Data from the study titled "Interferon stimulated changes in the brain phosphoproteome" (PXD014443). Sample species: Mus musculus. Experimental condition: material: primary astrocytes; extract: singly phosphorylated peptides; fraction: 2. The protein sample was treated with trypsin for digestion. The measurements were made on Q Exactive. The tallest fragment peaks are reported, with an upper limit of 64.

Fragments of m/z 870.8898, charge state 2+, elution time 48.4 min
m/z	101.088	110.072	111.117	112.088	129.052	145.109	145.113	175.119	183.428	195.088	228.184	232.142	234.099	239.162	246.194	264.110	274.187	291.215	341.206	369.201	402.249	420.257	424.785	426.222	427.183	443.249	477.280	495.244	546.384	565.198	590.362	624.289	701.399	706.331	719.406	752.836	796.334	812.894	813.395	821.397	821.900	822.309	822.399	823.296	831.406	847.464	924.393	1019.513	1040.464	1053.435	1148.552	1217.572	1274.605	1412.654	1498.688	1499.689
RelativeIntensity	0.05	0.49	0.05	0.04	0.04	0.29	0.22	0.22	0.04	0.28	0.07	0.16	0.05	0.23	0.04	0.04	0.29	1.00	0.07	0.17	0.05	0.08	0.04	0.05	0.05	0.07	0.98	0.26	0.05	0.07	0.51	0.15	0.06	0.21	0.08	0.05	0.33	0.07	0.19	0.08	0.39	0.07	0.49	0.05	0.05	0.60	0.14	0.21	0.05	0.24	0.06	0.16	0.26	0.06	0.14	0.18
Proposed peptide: (itraq4)-SHGS(ph)EGDGAEIGEK(itraq4), 99%
Elemental formula: C62[13C]6H110N19[15N]2O30P
Calculated monoisotopic mass: 1739.7607 Da
Precursor mass error: +2.5 ppm
Intensity explained: 78%
Bonds covered: 11 of 13
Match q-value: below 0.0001
From protein: Cytoplasmic dynein 2 light intermediate chain 1 (Dync2li1, Q8K0T2)
Location: 19-32
Species: Mus musculus
Neutral mass: 1739.765 Da
Order taken from the database: G6-D7, G8-A9
Marked peaks: {"y1": 291.22, "y2": 420.26, "y3": 477.28, "y4": 590.36, "y5": 719.41, "y7": 847.46, "y9": 1019.51, "y10": 1148.55, "b1": 232.14, "b2": 369.20, "b3": 426.22, "y1-NH3": 274.19, "y2-H2O": 402.25, "y5-H2O": 701.40, "y11-H3PO4": 1217.57, "y12-H3PO4": 1274.61, "y13-H3PO4++": 706.33, "b4-H3PO4": 495.24, "b5-H3PO4": 624.29, "b7-H3PO4": 796.33, "b8-H3PO4++": 427.18, "b9-H3PO4": 924.39, "b10-H3PO4": 1053.44, "a2": 341.21, "parent-H3PO4++": 821.90, "internal HG": 195.09, "imm(H)": 110.07, "intact tag": 145.11, "parent-H3PO4++ isotope": 822.40}